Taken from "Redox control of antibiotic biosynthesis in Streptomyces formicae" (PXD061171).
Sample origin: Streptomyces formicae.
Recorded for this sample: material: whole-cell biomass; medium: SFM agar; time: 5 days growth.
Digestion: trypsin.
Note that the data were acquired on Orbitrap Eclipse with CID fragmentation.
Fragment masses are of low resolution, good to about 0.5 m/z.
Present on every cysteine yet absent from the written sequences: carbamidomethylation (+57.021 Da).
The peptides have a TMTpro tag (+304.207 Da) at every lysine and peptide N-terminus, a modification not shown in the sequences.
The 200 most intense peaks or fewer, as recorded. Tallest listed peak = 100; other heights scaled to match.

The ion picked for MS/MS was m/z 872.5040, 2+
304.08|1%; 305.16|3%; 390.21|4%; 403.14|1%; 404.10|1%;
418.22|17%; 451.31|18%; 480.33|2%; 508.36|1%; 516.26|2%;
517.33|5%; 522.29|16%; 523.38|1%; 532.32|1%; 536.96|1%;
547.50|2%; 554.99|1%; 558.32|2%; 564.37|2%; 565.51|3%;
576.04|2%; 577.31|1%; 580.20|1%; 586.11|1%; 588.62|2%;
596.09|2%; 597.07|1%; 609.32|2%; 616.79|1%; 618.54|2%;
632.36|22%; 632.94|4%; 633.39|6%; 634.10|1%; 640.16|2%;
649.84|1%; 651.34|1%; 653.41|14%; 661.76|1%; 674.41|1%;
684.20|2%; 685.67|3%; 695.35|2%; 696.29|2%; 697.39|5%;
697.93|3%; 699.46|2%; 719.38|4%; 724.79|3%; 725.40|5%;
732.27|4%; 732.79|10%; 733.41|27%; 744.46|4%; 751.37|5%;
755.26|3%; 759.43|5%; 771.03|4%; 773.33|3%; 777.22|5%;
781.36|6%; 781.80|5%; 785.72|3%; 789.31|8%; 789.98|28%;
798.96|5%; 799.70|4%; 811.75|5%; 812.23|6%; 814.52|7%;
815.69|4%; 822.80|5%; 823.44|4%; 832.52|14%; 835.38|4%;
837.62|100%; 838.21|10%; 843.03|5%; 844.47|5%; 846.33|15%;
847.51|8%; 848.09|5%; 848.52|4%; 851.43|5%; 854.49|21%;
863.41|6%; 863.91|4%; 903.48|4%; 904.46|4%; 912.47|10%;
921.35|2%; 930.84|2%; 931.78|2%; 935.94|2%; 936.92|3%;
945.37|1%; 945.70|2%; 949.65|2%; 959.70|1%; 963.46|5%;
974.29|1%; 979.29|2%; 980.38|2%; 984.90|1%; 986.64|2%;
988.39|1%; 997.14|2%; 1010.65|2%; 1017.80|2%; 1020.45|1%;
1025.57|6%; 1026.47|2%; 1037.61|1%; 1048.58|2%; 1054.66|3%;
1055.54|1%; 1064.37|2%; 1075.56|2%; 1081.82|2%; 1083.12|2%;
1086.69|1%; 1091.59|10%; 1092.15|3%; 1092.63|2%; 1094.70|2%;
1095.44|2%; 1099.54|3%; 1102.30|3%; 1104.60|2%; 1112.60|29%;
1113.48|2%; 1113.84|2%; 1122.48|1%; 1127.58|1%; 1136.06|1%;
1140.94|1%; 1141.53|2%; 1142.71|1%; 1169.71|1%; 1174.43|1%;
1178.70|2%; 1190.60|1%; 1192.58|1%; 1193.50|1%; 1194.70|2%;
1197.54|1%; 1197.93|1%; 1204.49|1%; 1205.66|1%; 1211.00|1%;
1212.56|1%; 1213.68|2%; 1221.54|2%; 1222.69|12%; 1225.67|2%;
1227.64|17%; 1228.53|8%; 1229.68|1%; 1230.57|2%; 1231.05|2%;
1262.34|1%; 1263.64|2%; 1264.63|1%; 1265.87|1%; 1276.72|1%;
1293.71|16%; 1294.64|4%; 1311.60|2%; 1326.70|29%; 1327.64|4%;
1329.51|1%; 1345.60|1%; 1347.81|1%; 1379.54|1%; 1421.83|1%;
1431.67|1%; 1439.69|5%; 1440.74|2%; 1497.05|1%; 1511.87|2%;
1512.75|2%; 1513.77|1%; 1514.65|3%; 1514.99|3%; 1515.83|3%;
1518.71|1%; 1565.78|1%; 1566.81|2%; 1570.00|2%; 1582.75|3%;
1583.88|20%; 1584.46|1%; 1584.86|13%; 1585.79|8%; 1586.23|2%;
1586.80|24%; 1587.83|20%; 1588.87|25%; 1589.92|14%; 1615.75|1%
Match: IVDSLMQMAK 0.99
Formula: C64[13C]14H136N14[15N]4O21S2; Calculated monoisotopic mass: 1742.9920 Da; Precursor error: +0.8 ppm; Matched intensity: 29%; Backbone bonds with an ion: 9 of 9; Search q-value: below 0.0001; Measured neutral mass: 1742.993 Da; Residues whose order the peaks leave open: none
Annotation:
451.31,y1
522.29,y2
653.41,y3
781.36,y4
912.47,y5
1025.57,y6
1112.60,y7
1227.64,y8
1326.70,y9
418.22,b1
517.33,b2
632.36,b3
719.38,b4
832.52,b5
963.46,b6
1091.59,b7
1222.69,b8
1293.71,b9
814.52,b5-H2O
390.21,a1
523.38,y2 13C
815.69,b5-H2O 13C
1026.47,y6 13C
1113.48,y7 13C
1228.53,y8 13C
1294.64,b9 13C
1327.64,y9 13C